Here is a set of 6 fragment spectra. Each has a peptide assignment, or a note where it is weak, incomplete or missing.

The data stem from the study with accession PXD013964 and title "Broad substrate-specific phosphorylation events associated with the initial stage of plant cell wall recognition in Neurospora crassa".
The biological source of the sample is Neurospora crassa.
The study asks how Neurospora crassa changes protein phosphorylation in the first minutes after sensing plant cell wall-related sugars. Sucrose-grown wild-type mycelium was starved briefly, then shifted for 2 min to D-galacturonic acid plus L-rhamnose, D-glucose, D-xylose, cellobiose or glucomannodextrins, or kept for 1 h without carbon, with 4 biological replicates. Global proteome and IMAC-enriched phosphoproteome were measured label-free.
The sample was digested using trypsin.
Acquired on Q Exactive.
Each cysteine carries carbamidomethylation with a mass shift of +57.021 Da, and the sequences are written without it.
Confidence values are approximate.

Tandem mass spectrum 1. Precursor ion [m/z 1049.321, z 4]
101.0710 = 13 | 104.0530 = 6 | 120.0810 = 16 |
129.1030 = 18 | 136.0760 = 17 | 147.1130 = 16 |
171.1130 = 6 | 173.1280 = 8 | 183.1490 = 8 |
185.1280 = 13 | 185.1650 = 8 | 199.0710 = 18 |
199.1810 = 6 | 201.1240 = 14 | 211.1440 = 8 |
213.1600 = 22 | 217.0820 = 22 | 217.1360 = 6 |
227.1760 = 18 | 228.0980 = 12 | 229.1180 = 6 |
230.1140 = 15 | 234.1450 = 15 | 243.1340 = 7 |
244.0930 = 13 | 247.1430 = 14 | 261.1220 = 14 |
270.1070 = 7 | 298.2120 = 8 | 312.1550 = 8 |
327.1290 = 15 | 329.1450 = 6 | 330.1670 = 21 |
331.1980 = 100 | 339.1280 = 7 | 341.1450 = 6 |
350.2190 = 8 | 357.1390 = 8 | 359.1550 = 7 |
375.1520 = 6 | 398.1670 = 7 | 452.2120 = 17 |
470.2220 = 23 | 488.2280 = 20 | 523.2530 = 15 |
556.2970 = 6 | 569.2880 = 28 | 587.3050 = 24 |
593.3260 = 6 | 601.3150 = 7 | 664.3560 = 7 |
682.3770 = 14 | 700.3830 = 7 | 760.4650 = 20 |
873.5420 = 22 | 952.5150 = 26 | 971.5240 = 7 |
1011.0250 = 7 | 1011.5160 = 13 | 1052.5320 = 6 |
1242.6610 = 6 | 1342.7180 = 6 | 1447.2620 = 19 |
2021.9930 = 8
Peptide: GTSELVILAADTQPLSIVLHIPLLCEDKN[+0.9840]VPYVYVPSK at M+1, 85%
Mods: deamidation on N29 | Theoretical neutral mass: 4192.2381 Da | Taxon: Neurospora crassa
Labelled peaks: [(101.07, "Imm-Q"), (129.10, "y1-H2O"), (136.08, "Imm-Y"), (147.11, "y1"), (173.13, "internal-LS-CO"), (183.15, "internal-PL-CO"), (185.13, "internal-LA"), (185.17, "internal-LV-CO"), (199.07, "internal-SE-H2O"), (199.18, "internal-IL-CO"), (201.12, "internal-LS"), (211.14, "internal-PL"), (213.16, "internal-LV"), (217.08, "internal-SE"), (227.18, "internal-IL"), (228.10, "b3-H2O"), (230.11, "internal-TQ"), (234.15, "y2"), (243.13, "internal-EL"), (261.12, "internal-PY"), (298.21, "internal-ILA"), (312.16, "internal-N[+0.9840]VP"), (330.17, "internal-SEL"), (331.20, "y3"), (350.22, "internal-VLH"), (357.14, "b4-H2O"), (359.16, "internal-DKN[+0.9840]"), (375.15, "b4"), (470.22, "b5-H2O"), (488.23, "b5"), (523.25, "internal-PYVY"), (569.29, "b6-H2O"), (587.31, "b6"), (593.33, "y5"), (682.38, "b7-H2O"), (700.38, "b7"), (952.52, "y8"), (1011.52, "y17++"), (1242.66, "y21++"), (1342.72, "y23++"), (2021.99, "y17")]

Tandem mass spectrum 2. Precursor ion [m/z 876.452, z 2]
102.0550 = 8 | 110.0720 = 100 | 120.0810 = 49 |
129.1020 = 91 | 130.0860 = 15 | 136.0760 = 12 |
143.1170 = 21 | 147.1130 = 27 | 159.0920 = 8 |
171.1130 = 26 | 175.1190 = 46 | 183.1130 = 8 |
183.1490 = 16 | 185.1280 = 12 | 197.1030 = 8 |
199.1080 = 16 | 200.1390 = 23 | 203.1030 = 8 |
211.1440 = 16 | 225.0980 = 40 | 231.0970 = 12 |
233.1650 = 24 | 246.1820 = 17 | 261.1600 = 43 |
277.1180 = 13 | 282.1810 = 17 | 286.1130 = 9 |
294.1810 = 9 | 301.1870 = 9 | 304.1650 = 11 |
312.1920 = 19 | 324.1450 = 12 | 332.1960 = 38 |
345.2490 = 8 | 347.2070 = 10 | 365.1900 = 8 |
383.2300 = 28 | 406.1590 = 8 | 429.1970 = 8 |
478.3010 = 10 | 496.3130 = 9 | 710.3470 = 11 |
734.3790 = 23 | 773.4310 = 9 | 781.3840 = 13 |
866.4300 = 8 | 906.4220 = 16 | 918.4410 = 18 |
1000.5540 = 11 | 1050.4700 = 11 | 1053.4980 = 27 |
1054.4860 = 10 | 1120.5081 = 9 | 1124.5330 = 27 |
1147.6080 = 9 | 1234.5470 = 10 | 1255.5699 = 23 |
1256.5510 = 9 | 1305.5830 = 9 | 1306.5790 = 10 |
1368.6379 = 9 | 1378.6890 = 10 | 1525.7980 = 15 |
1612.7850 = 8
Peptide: TPLALMAFGDKSETNR at M+1, 99%
Mods: none | Theoretical neutral mass: 1749.8720 Da | Taxon: Neurospora crassa
Labelled peaks: [(102.06, "Imm-E"), (120.08, "Imm-F"), (171.11, "a2"), (175.12, "y1"), (199.11, "b2"), (282.18, "internal-PLA"), (294.18, "b3-H2O"), (312.19, "b3"), (383.23, "b4"), (478.30, "b5-H2O"), (496.31, "b5"), (734.38, "y6"), (906.42, "y8"), (1053.50, "y9"), (1124.53, "y10"), (1255.57, "y11")]

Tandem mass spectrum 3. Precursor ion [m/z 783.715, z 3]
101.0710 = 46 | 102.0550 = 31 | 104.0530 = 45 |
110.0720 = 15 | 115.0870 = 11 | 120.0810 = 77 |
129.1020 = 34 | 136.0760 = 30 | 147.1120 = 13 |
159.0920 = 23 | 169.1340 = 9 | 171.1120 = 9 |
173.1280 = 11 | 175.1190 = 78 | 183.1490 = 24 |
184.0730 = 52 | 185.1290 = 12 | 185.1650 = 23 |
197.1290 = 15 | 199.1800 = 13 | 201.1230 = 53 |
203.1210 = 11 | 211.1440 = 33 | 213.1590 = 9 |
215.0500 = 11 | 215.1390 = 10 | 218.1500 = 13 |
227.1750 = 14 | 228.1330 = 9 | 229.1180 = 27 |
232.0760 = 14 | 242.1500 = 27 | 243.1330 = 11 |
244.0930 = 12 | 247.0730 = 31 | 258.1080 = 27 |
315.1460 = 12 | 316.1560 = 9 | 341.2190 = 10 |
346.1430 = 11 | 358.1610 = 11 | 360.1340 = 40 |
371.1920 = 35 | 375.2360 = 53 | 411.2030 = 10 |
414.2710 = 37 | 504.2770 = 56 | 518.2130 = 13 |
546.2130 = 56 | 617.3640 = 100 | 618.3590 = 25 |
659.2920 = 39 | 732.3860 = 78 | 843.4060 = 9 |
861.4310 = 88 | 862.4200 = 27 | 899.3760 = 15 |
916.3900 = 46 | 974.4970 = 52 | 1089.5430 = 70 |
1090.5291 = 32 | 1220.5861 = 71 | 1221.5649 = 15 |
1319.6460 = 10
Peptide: ACQWIQELVMDLEDIETVR at M+1, 99%
Mods: only the fixed ones | Theoretical neutral mass: 2347.1188 Da | Taxon: Neurospora crassa
Labelled peaks: [(101.07, "Imm-Q"), (102.06, "Imm-E"), (104.05, "Imm-M"), (159.09, "Imm-W"), (173.13, "internal-TV-CO"), (175.12, "y1"), (185.17, "internal-LV-CO"), (201.12, "internal-TV"), (213.16, "internal-LV"), (215.14, "internal-EL-CO"), (229.12, "internal-DL"), (232.08, "b2"), (242.15, "internal-IQ"), (243.13, "internal-EL"), (247.07, "internal-MD"), (258.11, "internal-QE"), (315.15, "internal-QW"), (346.14, "internal-VMD"), (358.16, "internal-DLE"), (360.13, "b3"), (371.19, "internal-IQE"), (375.24, "y3"), (504.28, "y4"), (546.21, "b4"), (617.36, "y5"), (659.29, "b5"), (732.39, "y6"), (861.43, "y7"), (899.38, "b7-NH3"), (916.39, "b7"), (1089.54, "y9"), (1220.59, "y10"), (1319.65, "y11")]

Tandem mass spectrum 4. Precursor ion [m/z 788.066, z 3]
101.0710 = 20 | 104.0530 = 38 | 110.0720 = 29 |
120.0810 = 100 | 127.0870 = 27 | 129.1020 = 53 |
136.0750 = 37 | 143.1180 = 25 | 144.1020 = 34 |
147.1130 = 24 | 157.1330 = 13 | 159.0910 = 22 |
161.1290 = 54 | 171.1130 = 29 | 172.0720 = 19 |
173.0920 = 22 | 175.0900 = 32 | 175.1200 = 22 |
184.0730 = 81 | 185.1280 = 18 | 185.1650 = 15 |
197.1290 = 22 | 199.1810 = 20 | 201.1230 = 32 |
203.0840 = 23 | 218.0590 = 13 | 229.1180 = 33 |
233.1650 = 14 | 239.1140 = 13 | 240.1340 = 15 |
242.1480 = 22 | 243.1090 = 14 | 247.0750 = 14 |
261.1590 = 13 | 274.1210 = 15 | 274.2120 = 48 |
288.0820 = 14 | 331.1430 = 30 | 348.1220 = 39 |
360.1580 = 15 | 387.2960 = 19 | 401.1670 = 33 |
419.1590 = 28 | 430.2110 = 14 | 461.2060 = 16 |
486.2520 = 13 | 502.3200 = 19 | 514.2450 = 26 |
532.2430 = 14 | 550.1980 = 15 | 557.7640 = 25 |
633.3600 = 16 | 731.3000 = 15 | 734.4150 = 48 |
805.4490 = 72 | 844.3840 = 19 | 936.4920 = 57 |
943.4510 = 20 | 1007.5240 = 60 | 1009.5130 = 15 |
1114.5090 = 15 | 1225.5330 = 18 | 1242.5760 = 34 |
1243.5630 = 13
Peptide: no reliable match

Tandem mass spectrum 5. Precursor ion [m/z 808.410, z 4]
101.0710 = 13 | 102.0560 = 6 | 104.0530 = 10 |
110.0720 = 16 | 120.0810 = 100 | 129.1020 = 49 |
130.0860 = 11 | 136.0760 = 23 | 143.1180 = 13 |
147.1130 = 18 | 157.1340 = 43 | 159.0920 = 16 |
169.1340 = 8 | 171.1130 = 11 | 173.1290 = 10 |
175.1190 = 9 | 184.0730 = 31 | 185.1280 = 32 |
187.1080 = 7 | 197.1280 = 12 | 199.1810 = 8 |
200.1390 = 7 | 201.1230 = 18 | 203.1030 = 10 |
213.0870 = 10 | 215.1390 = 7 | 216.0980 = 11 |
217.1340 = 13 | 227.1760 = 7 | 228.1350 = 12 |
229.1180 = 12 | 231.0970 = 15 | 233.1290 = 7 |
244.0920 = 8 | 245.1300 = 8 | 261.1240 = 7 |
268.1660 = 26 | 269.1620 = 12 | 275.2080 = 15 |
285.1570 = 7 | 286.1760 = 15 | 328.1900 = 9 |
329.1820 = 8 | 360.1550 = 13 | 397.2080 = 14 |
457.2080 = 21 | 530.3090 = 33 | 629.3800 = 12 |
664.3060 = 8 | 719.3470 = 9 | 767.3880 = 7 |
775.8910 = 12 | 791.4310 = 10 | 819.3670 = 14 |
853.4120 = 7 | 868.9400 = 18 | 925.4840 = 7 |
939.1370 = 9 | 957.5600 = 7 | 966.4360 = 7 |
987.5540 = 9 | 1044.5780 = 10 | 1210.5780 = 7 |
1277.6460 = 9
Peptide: ALTEPPFDFSQFLSVICGHSNHLEEVKK at M+1, 90%
Mods: only the fixed ones | Theoretical neutral mass: 3228.5914 Da | Taxon: Neurospora crassa
Labelled peaks: [(101.07, "Imm-Q"), (102.06, "Imm-E"), (110.07, "Imm-H"), (120.08, "Imm-F"), (129.10, "y1-H2O"), (130.09, "y1-NH3"), (147.11, "y1"), (157.13, "a2"), (185.13, "b2"), (268.17, "b3-H2O"), (275.21, "y2"), (286.18, "b3"), (360.16, "internal-PFD"), (397.21, "b4-H2O"), (457.21, "internal-PPFD"), (719.35, "y12++"), (775.89, "y13++"), (853.41, "b8-H2O"), (868.94, "y15++"), (925.48, "y16++"), (939.14, "y24+++")]

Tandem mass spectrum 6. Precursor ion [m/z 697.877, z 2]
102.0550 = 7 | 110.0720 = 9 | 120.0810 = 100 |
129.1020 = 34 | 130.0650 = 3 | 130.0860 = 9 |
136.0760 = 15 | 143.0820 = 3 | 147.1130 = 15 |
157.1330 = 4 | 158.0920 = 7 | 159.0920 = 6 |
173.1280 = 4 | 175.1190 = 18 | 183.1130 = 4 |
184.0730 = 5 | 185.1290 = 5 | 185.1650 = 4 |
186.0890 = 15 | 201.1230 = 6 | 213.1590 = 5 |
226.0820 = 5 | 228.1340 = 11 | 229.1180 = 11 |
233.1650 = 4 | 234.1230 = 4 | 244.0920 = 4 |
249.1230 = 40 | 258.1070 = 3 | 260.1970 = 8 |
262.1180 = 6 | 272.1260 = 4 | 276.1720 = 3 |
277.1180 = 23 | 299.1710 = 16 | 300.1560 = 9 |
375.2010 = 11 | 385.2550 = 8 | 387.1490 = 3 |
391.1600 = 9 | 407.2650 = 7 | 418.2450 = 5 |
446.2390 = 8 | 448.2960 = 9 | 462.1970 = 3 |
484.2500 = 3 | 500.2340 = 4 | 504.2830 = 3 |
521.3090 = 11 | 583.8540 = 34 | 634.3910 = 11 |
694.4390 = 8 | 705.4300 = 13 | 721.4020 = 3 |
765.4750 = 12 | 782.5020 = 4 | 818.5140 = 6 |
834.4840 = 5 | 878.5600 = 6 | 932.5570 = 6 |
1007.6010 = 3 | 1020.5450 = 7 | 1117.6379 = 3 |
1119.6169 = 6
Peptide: FENANLALNFIK at M+1, 99%
Mods: none | Theoretical neutral mass: 1392.7402 Da | Taxon: Neurospora crassa
Labelled peaks: [(102.06, "Imm-E"), (120.08, "Imm-F"), (129.10, "y1-H2O"), (130.09, "y1-NH3"), (147.11, "y1"), (157.13, "internal-LA-CO"), (158.09, "internal-NA-CO"), (185.13, "internal-LA"), (186.09, "internal-NA"), (226.08, "internal-EN-H2O"), (228.13, "internal-NL"), (234.12, "internal-NF-CO"), (244.09, "internal-EN"), (249.12, "a2"), (260.20, "y2"), (262.12, "internal-NF"), (277.12, "b2"), (299.17, "internal-ANL"), (375.20, "internal-LNF"), (391.16, "b3"), (407.27, "y3"), (446.24, "internal-ALNF"), (462.20, "b4"), (504.28, "y4-NH3"), (521.31, "y4"), (634.39, "y5"), (705.43, "y6"), (818.51, "y7"), (932.56, "y8"), (1117.64, "y10")]